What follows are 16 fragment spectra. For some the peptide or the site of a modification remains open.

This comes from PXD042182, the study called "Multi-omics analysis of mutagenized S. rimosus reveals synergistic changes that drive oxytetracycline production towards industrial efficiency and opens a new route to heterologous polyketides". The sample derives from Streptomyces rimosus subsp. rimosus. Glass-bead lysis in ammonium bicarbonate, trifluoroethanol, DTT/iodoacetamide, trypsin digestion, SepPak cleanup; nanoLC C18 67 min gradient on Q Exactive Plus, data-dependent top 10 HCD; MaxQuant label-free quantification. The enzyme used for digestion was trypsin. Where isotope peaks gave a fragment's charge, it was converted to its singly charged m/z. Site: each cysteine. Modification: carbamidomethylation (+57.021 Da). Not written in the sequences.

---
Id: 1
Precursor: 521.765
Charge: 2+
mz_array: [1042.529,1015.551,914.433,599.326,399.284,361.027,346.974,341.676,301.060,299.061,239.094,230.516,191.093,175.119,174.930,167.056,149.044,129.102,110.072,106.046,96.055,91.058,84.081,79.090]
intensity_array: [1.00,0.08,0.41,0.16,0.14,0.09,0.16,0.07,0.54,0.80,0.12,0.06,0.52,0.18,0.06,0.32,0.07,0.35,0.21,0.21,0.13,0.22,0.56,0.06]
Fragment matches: 175.119 [y1 +R] | 599.326 [y7] | 914.433 [y10 +GEE] | 1042.529 [p] | 84.081 [imm(K-NH3)]
Best candidate: KGEEGPAAGAR
Probability correct: 80%

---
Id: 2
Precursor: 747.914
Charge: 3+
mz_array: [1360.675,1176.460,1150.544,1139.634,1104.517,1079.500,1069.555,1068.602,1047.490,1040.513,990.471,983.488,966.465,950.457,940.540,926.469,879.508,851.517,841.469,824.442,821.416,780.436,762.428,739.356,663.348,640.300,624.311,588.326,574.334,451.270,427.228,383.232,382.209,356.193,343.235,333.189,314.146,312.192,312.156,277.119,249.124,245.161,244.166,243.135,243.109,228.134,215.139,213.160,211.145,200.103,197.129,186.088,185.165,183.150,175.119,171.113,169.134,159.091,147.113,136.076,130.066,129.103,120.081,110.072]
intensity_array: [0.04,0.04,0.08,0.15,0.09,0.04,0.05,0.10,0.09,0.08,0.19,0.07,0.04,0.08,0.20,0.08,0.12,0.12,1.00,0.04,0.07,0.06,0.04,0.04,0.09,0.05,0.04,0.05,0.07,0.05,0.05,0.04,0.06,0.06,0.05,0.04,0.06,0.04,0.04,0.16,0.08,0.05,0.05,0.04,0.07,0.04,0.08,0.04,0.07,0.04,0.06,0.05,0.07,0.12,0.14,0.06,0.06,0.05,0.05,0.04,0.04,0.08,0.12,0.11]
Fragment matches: none made
Best candidate: no confident match

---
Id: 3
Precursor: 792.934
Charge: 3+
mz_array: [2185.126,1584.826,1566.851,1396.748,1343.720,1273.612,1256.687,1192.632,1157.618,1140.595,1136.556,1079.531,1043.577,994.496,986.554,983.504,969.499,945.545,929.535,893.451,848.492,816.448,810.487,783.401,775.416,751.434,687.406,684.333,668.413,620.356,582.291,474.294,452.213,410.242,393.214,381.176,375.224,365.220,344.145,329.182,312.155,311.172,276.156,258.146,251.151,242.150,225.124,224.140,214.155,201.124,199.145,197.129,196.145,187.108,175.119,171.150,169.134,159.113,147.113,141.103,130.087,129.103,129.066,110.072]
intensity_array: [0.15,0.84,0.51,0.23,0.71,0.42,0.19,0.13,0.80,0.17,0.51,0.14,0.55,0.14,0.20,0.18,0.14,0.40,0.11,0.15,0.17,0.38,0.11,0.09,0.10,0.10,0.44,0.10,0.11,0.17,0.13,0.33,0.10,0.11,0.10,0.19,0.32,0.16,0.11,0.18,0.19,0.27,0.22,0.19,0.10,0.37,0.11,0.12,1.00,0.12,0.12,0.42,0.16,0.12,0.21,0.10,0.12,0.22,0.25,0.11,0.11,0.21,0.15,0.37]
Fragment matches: none made
Best candidate: no peptide assigned

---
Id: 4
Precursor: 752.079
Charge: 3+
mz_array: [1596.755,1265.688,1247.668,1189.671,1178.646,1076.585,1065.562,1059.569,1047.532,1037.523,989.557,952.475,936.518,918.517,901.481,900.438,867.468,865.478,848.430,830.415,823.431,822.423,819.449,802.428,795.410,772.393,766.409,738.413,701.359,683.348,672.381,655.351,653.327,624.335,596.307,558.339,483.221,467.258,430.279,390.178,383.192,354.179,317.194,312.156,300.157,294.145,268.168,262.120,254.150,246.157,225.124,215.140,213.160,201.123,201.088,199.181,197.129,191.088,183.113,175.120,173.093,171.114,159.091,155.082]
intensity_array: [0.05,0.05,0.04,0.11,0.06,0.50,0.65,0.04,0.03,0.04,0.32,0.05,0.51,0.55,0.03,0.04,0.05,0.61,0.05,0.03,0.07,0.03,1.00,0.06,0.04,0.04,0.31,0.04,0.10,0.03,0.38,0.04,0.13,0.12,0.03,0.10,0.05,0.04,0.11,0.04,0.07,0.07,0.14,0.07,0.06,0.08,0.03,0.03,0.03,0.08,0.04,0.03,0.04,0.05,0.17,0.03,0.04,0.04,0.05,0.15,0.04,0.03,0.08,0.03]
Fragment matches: none made
Best candidate: no peptide assigned

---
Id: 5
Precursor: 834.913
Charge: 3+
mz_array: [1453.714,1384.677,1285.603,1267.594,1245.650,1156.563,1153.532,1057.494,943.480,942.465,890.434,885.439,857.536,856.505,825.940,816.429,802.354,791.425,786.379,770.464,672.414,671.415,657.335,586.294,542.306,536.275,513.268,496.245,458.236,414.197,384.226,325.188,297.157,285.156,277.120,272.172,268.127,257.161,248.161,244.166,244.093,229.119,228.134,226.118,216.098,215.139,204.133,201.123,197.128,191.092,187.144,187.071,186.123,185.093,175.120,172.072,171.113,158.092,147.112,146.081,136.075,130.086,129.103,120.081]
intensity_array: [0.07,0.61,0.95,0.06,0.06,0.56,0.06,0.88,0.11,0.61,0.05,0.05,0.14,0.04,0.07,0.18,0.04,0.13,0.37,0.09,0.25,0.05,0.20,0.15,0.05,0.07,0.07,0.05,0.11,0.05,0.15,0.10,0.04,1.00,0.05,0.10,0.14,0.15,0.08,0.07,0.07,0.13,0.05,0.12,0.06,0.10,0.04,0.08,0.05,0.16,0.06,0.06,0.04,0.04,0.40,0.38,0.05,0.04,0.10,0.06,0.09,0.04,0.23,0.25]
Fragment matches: none made
Best candidate: not identified

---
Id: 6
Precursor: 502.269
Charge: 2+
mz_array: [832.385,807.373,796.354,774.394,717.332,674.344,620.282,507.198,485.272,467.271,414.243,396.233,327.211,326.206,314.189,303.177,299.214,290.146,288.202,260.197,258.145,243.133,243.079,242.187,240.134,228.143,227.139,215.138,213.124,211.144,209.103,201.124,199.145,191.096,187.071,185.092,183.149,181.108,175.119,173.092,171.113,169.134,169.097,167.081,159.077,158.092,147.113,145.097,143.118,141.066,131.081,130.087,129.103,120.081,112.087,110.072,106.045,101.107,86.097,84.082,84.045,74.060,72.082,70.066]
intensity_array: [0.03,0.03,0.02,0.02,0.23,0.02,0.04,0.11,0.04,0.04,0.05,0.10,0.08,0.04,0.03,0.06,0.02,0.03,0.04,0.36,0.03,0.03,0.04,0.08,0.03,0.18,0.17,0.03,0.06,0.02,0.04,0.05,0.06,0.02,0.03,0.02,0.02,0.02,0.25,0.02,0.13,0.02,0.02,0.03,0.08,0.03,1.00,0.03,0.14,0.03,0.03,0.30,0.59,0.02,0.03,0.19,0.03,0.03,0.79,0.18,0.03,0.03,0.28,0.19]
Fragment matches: none made
Best candidate: no peptide assigned

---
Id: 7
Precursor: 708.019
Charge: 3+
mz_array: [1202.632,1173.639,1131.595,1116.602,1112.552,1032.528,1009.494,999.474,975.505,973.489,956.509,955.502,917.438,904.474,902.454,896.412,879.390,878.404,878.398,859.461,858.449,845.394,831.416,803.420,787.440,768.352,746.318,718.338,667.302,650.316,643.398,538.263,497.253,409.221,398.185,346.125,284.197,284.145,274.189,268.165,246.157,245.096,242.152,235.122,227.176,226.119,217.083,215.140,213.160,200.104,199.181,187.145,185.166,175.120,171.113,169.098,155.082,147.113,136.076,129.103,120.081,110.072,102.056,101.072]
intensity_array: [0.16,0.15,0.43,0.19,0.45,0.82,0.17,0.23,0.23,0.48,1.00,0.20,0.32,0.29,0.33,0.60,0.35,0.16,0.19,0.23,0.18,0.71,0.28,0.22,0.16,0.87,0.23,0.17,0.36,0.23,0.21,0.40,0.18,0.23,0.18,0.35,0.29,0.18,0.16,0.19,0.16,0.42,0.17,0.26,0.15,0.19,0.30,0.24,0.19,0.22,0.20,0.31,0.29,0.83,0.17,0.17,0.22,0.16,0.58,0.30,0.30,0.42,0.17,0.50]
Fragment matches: none made
Best candidate: no peptide assigned

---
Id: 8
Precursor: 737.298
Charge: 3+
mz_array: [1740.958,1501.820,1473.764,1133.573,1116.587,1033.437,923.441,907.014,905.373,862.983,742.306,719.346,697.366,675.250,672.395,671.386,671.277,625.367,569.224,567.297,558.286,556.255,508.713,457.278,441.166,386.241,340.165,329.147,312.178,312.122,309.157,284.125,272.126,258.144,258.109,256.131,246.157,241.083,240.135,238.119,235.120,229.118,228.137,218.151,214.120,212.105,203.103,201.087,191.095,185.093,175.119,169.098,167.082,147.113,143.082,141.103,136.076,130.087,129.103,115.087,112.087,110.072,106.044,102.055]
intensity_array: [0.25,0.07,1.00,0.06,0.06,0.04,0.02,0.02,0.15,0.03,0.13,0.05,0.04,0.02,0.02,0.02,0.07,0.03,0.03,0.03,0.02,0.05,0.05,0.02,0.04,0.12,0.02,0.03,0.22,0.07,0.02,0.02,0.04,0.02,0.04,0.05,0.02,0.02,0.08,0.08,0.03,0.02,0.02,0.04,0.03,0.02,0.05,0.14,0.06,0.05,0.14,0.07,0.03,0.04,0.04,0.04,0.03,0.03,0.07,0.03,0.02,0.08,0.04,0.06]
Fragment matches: none made
Best candidate: no reliable match

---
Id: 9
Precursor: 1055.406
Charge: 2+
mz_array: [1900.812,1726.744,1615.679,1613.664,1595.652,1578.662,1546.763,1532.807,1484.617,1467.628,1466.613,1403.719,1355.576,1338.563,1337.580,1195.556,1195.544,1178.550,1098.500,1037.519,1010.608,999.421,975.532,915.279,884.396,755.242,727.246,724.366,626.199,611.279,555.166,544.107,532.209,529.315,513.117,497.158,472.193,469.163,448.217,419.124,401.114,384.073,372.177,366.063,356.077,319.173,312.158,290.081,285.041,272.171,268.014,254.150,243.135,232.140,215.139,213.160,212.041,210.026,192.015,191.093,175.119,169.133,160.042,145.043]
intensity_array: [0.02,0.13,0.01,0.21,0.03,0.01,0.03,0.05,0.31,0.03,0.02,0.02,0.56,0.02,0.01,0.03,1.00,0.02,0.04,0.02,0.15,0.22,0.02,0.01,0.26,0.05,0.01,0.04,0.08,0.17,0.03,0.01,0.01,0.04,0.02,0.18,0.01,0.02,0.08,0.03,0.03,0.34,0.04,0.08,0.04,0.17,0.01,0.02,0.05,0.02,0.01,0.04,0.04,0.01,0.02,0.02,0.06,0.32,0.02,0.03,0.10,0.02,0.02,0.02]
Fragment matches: none made
Best candidate: unidentified

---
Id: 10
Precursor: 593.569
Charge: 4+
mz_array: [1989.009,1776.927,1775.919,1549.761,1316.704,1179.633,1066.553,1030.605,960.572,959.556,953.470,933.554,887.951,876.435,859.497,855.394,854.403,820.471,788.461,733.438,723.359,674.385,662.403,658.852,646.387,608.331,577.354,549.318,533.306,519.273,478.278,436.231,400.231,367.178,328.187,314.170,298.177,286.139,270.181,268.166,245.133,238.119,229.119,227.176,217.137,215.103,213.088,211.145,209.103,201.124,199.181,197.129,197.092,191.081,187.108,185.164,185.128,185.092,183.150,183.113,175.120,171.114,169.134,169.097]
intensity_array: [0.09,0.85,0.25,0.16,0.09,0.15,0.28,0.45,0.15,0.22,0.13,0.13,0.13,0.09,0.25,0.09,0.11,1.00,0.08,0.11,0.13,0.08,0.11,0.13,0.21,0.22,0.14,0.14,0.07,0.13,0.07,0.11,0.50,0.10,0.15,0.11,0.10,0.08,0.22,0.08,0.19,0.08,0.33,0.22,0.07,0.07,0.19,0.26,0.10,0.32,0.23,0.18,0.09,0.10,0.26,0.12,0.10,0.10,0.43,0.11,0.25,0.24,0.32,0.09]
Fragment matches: none made
Best candidate: no confident match

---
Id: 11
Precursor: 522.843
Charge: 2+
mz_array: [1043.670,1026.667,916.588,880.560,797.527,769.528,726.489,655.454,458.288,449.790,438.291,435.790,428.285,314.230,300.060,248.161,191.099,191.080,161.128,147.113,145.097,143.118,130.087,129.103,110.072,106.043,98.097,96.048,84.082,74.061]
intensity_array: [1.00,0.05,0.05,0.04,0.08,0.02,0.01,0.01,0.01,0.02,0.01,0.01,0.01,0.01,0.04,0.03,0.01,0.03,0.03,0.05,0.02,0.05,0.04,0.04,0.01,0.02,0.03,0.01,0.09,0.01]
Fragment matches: 147.113 [y1 +K] | 248.161 [y2 +T] | 797.527 [b7] | 449.790 [b8++ +T] | 129.103 [y1-H2O] | 130.087 [y1-NH3] | 458.288 [y4-NH3] | 880.560 [b8-H2O] | 769.528 [a7] | 74.061 [imm(T)] | 84.082 [imm(K-NH3)]
Best candidate: LTLKNKVTK
Probability correct: 45%

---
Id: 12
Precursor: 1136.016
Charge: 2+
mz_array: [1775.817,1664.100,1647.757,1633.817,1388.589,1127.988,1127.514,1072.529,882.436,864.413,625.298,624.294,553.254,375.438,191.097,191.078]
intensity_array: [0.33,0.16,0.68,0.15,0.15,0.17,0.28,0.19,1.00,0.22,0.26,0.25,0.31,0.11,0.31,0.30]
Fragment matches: 882.436 [y8] | 553.254 [b5] | 624.294 [b6 +A] | 1388.589 [b13] | 864.413 [y8-H2O] | 1072.529 [y10-H2O] | 625.298 [b6 iso1]
Best candidate: WATHGAPTDENAHPHVDTEGK at M+1
Probability correct: 30%
Close rivals: LSM(+15.99)DPAFAERNVNEGFSGGEK (10%)
Another sequence also explains some of the peaks.

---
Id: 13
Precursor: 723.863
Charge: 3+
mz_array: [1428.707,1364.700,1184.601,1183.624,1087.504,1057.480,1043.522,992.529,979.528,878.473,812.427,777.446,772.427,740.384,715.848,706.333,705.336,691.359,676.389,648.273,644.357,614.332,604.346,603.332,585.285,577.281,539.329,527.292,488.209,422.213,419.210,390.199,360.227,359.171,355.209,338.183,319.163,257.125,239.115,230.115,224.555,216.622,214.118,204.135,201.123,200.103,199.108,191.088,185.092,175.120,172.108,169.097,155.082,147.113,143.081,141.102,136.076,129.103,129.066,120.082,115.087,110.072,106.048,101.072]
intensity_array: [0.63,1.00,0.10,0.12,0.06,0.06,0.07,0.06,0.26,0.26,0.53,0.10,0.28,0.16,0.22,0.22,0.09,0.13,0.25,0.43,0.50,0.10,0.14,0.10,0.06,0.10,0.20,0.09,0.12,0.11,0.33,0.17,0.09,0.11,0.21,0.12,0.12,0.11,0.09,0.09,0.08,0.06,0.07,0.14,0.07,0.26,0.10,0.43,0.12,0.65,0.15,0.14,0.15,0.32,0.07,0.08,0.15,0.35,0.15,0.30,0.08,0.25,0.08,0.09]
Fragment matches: none made
Best candidate: unassigned

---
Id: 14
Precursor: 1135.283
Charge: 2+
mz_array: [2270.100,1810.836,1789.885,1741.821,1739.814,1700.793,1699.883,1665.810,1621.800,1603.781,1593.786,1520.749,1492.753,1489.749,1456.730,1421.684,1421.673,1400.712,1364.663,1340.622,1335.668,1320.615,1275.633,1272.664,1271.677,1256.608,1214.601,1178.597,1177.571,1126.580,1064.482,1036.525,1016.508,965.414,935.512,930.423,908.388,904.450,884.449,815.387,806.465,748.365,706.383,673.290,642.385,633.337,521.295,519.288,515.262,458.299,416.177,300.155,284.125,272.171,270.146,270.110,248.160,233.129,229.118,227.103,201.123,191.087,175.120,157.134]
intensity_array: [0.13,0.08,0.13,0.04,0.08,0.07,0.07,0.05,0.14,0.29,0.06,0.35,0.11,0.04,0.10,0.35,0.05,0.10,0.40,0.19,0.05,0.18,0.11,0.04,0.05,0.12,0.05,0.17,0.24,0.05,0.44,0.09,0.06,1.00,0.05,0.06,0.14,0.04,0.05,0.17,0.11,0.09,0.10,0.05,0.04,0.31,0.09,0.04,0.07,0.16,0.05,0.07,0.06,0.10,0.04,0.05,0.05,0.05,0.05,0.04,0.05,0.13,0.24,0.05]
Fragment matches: none made
Best candidate: not identified

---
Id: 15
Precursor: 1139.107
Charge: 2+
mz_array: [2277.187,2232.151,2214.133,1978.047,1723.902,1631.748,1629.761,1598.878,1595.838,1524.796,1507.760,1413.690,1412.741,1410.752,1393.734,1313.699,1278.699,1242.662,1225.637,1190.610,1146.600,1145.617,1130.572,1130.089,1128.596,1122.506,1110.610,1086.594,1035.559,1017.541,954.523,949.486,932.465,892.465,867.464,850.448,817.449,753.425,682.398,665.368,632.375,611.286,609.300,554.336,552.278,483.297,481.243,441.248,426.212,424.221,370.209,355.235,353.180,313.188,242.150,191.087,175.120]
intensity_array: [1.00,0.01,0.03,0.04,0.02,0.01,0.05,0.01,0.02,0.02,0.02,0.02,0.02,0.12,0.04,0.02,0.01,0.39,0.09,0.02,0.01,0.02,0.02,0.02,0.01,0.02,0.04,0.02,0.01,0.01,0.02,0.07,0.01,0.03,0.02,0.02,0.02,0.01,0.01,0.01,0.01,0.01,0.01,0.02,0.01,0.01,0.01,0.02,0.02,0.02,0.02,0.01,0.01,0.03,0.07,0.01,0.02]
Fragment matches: 175.120 [y1 +R] | 954.523 [y9] | 1978.047 [y18] | 1035.559 [y10-H2O] | 1130.089 [p-H2O++] | 1130.572 [p-NH3++]
Best candidate: WIAQAM(+15.99)RITHVPASWAGPLR
Probability correct: 45%
Close rivals: TPVFVRFSTVQGPRGSADTVR (5%)
Another sequence also explains some of the peaks.

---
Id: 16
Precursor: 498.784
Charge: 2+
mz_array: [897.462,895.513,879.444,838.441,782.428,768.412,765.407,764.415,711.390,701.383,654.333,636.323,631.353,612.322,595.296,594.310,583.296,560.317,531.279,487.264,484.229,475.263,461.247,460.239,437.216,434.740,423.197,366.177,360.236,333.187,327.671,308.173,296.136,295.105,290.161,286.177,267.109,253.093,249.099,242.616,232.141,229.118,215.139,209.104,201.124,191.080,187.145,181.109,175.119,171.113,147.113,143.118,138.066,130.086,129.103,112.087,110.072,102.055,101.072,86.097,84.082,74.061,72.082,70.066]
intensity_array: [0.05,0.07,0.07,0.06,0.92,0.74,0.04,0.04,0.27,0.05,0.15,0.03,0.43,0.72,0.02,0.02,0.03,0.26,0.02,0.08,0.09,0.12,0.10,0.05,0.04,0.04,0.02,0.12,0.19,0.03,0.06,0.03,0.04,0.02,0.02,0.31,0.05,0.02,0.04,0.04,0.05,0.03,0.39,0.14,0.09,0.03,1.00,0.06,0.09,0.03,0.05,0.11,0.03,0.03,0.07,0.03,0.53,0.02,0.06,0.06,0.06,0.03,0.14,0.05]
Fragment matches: none made
Best candidate: unassigned